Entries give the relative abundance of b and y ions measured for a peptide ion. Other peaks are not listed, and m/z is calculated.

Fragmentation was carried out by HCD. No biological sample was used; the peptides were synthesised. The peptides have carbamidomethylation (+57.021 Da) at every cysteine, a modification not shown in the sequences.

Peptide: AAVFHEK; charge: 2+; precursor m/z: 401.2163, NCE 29
(143.081 0.50) (b(2)),
(147.113 0.12) (y(1)),
(242.150 0.08) (b(3)),
(276.155 0.18) (y(2)),
(280.645 0.05) (y(4)++),
(330.179 0.29) (y(5)++),
(365.698 0.19) (y(6)++),
(413.214 0.58) (y(3)),
(526.277 0.01) (b(5)),
(560.283 1.00) (y(4)),
(659.351 0.79) (y(5)),
(730.388 0.29) (y(6))

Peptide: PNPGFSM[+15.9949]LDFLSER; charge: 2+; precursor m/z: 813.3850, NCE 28
(175.119 0.01) (y(1)),
(212.103 0.15) (b(2)),
(304.162 0.01) (y(2)),
(309.156 0.01) (b(3)),
(366.177 0.01) (b(4)),
(391.194 0.03) (y(3)),
(504.278 0.02) (y(4)),
(513.246 0.03) (b(5)),
(600.278 0.01) (b(6)),
(630.800 0.01) (y(10)++),
(651.346 0.05) (y(5)),
(707.837 1.00) (y(12)++),
(747.313 0.01) (b(7)),
(764.859 0.06) (y(13)++),
(766.373 0.03) (y(6)),
(860.397 0.01) (b(8)),
(879.457 0.03) (y(7)),
(975.424 0.02) (b(9)),
(1026.492 0.02) (y(8)),
(1113.525 0.07) (y(9)),
(1122.492 0.01) (b(10)),
(1235.577 0.01) (b(11)),
(1260.593 0.02) (y(10)),
(1317.614 0.02) (y(11)),
(1414.667 0.10) (y(12))

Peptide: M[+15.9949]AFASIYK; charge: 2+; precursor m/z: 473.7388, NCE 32
(147.113 0.53) (y(1)),
(219.080 0.41) (b(2)),
(255.650 0.01) (y(4)++),
(310.176 1.00) (y(2)),
(364.703 0.03) (y(6)++),
(366.148 0.22) (b(3)),
(423.260 0.15) (y(3)),
(437.185 0.03) (b(4)),
(510.292 0.40) (y(4)),
(524.217 0.02) (b(5)),
(581.329 0.61) (y(5)),
(637.301 0.01) (b(6)),
(728.398 0.53) (y(6)),
(799.435 0.20) (y(7))

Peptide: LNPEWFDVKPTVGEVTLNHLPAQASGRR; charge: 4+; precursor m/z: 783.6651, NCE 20
(175.119 0.02) (y(1)),
(228.134 0.48) (b(2)),
(325.187 0.01) (b(3)),
(454.230 0.04) (b(4)),
(546.805 0.02) (y(10)++),
(569.308 0.02) (y(16)+++),
(603.826 0.02) (y(11)++),
(640.309 0.02) (b(5)),
(668.364 0.06) (y(19)+++),
(710.892 0.08) (y(13)++),
(744.085 0.06) (y(21)+++),
(745.406 0.02) (y(7)),
(760.426 0.03) (y(14)++),
(782.428 0.09) (y(22)+++),
(787.377 0.03) (b(6)),
(824.948 0.01) (y(15)++),
(831.450 0.19) (y(23)+++),
(853.458 0.06) (y(16)++),
(856.438 0.02) (b(15)++),
(893.477 0.19) (y(24)+++),
(936.491 0.07) (y(25)+++),
(963.504 0.04) (b(17)++),
(968.842 1.00) (y(26)+++),
(1002.043 0.07) (y(19)++)

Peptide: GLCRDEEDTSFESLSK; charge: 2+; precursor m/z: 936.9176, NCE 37
(147.113 0.33) (y(1)),
(234.145 1.00) (y(2)),
(347.229 0.27) (y(3)),
(434.261 0.36) (y(4)),
(538.719 0.07) (b(9)++),
(563.304 0.06) (y(5)),
(602.271 0.20) (b(5)),
(710.372 0.07) (y(6)),
(731.314 0.20) (b(6)),
(860.357 0.20) (b(7)),
(975.384 1.00) (b(8)),
(1076.431 0.27) (b(9)),
(1163.463 0.59) (b(10)),
(1310.532 0.20) (b(11)),
(1439.574 0.11) (b(12)),
(1526.606 0.24) (b(13))

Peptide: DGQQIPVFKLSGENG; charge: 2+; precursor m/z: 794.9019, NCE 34
(173.056 0.24) (b(2)),
(190.082 0.25) (y(2)),
(301.114 0.73) (b(3)),
(429.173 1.00) (b(4)),
(542.257 0.24) (b(5)),
(576.262 0.04) (y(6)),
(704.357 0.22) (y(7)),
(737.388 0.03) (y(14)++),
(738.378 0.05) (b(7)),
(851.426 0.19) (y(8)),
(950.494 0.04) (y(9)),
(1047.547 0.84) (y(10)),
(1160.631 0.06) (y(11))

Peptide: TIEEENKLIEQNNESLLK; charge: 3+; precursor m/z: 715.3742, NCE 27
(147.113 0.05) (y(1)),
(187.144 1.00) (y(3)++),
(215.139 0.31) (b(2)),
(260.197 0.05) (y(2)),
(344.182 0.04) (b(3)),
(373.281 0.01) (y(3)),
(409.224 0.01) (y(7)++),
(422.706 0.01) (b(7)++),
(460.313 0.04) (y(4)),
(479.248 0.01) (b(8)++),
(535.790 0.01) (b(9)++),
(537.775 0.01) (y(9)++),
(589.356 0.02) (y(5)),
(594.317 0.01) (y(10)++),
(602.267 0.01) (b(5)),
(703.398 0.04) (y(6)),
(771.928 0.07) (y(13)++),
(817.441 0.08) (y(7)),
(836.449 0.09) (y(14)++),
(842.905 0.01) (b(14)++),
(844.405 0.03) (b(7)),
(900.971 0.18) (y(15)++),
(945.500 0.09) (y(8)),
(957.489 0.27) (b(8)),
(965.492 0.93) (y(16)++),
(999.505 0.01) (b(17)++),
(1022.034 0.02) (y(17)++),
(1070.573 0.04) (b(9)),
(1074.543 0.15) (y(9)),
(1187.627 0.07) (y(10)),
(1199.615 0.02) (b(10)),
(1300.711 0.05) (y(11)),
(1428.806 0.01) (y(12))

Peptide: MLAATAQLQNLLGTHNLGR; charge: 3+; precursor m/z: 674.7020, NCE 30
(175.119 0.06) (y(1)),
(232.140 0.15) (y(2)),
(245.132 0.84) (b(2)),
(316.169 0.49) (b(3)),
(345.224 0.05) (y(3)),
(377.701 0.03) (y(7)++),
(387.206 0.05) (b(4)),
(434.243 0.04) (y(8)++),
(459.267 0.14) (y(4)),
(547.807 0.05) (y(10)++),
(596.326 0.22) (y(5)),
(611.836 0.03) (y(11)++),
(668.378 0.36) (y(12)++),
(697.374 0.14) (y(6)),
(732.408 0.24) (y(13)++),
(754.395 0.76) (y(7)),
(767.926 0.58) (y(14)++),
(818.450 0.59) (y(15)++),
(853.968 0.47) (y(16)++),
(867.480 0.50) (y(8)),
(889.487 1.00) (y(17)++),
(946.029 0.12) (y(18)++),
(980.564 0.12) (y(9)),
(1094.607 0.29) (y(10)),
(1222.665 0.33) (y(11)),
(1335.749 0.19) (y(12))

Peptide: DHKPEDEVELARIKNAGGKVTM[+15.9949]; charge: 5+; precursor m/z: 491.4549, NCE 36
(127.050 0.01) (b(2)++),
(166.053 0.66) (y(1)),
(203.099 0.08) (b(5)+++),
(239.624 0.01) (b(4)++),
(253.093 1.00) (b(2)),
(267.101 0.35) (y(2)),
(276.147 0.04) (y(5)++),
(304.145 0.12) (b(5)++),
(304.657 0.04) (y(6)++),
(340.176 0.03) (y(7)++),
(361.659 0.26) (b(6)++),
(366.169 0.07) (y(3)),
(381.188 0.19) (b(3)),
(426.180 0.29) (b(7)++),
(458.934 0.04) (y(13)+++),
(461.245 0.05) (y(9)++),
(473.900 0.08) (b(12)+++),
(475.714 0.19) (b(8)++),
(494.264 0.07) (y(4)),
(501.949 0.03) (y(14)+++),
(511.595 0.03) (b(13)+++),
(534.971 0.04) (y(15)+++),
(540.236 0.13) (b(9)++),
(551.286 0.20) (y(5)),
(554.293 0.06) (b(14)+++),
(592.308 0.02) (b(15)+++),
(607.283 0.05) (b(5)),
(608.307 0.36) (y(6)),
(631.356 0.07) (y(12)++),
(679.344 0.10) (y(7)),
(687.898 0.06) (y(13)++),
(691.693 0.02) (y(19)+++),
(696.699 0.02) (b(19)+++),
(722.310 0.03) (b(6)),
(752.419 0.07) (y(14)++),
(793.387 0.02) (y(8)),
(801.953 0.02) (y(15)++),
(851.353 0.07) (b(7)),
(950.421 0.02) (b(8)),
(1079.464 0.02) (b(9))